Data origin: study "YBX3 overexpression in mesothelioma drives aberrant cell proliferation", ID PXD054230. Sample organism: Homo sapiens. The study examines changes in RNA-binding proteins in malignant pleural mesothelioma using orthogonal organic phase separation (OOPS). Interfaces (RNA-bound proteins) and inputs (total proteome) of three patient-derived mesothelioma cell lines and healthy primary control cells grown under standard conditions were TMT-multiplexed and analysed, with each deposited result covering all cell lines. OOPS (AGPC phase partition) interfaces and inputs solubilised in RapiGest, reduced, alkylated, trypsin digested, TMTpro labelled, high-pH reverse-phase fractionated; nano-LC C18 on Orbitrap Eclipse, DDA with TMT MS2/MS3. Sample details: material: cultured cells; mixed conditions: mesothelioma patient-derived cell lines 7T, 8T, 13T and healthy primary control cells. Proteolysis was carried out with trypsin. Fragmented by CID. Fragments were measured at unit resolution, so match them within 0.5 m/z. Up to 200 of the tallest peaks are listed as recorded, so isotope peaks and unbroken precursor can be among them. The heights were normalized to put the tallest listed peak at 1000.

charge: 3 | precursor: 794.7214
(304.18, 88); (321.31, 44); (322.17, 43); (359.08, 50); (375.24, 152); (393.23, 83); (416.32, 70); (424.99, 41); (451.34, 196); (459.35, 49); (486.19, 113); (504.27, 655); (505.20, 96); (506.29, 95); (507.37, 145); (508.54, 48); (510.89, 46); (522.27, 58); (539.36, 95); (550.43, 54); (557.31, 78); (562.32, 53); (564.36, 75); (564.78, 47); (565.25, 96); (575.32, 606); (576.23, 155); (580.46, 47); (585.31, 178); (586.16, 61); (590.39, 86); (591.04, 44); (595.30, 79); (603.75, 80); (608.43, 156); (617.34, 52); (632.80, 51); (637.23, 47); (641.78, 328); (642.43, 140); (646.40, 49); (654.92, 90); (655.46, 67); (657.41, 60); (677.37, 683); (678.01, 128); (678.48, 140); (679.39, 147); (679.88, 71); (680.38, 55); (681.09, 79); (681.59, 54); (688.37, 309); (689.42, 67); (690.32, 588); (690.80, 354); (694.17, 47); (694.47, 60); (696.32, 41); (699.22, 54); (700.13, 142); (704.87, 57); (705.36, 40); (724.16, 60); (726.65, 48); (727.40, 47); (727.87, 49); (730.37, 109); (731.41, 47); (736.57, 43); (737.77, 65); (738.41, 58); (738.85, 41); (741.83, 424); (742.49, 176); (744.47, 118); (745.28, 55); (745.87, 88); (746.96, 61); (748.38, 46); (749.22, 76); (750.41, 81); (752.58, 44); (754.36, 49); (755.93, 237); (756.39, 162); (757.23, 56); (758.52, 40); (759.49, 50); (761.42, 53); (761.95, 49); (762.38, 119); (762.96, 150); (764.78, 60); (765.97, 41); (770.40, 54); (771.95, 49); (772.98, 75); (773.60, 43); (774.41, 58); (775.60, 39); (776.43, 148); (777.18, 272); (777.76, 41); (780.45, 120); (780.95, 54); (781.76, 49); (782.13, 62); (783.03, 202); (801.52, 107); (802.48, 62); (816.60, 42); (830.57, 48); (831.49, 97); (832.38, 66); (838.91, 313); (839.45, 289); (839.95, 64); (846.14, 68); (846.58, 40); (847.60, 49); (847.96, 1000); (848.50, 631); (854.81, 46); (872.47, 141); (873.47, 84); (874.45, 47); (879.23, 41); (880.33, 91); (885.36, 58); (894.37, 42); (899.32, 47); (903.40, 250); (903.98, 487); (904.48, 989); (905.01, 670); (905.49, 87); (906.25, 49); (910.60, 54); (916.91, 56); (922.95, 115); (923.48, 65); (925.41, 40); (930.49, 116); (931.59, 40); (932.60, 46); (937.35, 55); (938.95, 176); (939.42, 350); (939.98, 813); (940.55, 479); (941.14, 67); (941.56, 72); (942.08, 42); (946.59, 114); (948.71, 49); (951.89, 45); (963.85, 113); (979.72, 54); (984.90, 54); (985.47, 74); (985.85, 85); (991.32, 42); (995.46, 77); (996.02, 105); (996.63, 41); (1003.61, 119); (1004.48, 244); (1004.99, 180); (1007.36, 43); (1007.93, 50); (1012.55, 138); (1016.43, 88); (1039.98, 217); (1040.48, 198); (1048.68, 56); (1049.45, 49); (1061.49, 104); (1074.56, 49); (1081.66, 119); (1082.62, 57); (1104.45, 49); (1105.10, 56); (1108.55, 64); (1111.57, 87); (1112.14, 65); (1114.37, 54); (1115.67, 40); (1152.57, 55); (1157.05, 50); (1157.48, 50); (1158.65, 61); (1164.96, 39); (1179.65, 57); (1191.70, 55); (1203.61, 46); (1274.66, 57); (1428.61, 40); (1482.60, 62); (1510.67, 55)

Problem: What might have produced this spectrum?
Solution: [+42.0106]-MDNSGK[+304.2071]EAEAMALLAEAER (99%)

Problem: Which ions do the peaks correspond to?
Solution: b13++ 847.96 | b14++ 904.48 | b15++ 939.98 | y4 504.27 | y5 575.32 | b10++ 690.32 | b13-H2O++ 838.91 | y6 688.37 | b16++ 1004.48 | b11++ 755.93 | b17++ 1039.98 | y5 isotope 576.23 | y3 375.24 | y8 872.47 | y9 1003.61 | y4-H2O 486.19 | y7 801.52 | y4 isotope 505.20 | b9++ 654.92 | y2 304.18 | b8++ 590.39 | y8 isotope 873.47 | y6 isotope 689.42 | b7 1108.55 | y7 isotope 802.48 | b8 1179.65 | y12 1274.66 | b11 1510.67 | y10 1074.56 | y11 1203.61

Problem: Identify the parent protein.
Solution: Alpha-soluble NSF attachment protein (NAPA, P54920), residues 1 to 19.

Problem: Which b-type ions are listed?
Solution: b7, b8, b9, b10, b11, b13, b14, b15, b16 and b17.